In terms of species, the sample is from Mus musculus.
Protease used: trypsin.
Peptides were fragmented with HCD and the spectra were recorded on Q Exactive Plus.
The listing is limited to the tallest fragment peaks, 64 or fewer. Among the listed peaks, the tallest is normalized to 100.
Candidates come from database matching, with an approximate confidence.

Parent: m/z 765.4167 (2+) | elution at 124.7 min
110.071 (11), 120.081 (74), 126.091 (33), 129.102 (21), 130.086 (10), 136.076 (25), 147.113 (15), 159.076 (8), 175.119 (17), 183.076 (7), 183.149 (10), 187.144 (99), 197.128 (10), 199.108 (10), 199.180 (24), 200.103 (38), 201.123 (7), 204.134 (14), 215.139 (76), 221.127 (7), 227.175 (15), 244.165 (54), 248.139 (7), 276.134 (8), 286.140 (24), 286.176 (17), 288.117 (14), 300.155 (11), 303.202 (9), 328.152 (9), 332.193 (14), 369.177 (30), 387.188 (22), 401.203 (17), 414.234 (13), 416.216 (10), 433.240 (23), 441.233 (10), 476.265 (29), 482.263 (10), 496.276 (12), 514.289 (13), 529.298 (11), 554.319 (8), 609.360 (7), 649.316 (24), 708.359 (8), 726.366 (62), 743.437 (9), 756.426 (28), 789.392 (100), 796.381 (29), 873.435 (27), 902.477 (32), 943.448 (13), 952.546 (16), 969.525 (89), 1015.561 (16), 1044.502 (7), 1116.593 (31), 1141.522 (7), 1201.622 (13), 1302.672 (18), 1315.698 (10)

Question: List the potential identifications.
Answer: TLAQFPETLLGDPK, probability 99%

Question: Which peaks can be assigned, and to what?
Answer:
m/z 120.081: F immonium
m/z 129.102: y1-H2O
m/z 130.086: y1-NH3
m/z 147.113: y1
m/z 187.144: a2
m/z 197.128: b2-H2O
m/z 215.139: b2
m/z 244.165: y2
m/z 286.140: int. LGD
m/z 286.176: b3
m/z 328.152: int. PET
m/z 414.234: b4
m/z 416.216: y4
m/z 441.233: int. PETL
m/z 476.265: y9-H2O++
m/z 529.298: y5
m/z 554.319: int. PETLL
m/z 743.437: y7
m/z 969.525: y9
m/z 1116.593: y10
m/z 1315.698: y12

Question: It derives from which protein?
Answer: Potassium voltage-gated channel subfamily A member 2 (Kcna2, P63141), residues 50 to 63.

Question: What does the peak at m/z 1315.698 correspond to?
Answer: m/z 1315.698 is labelled y12, which refers to the last 12 residues (AQFPETLLGDPK), charge 1+.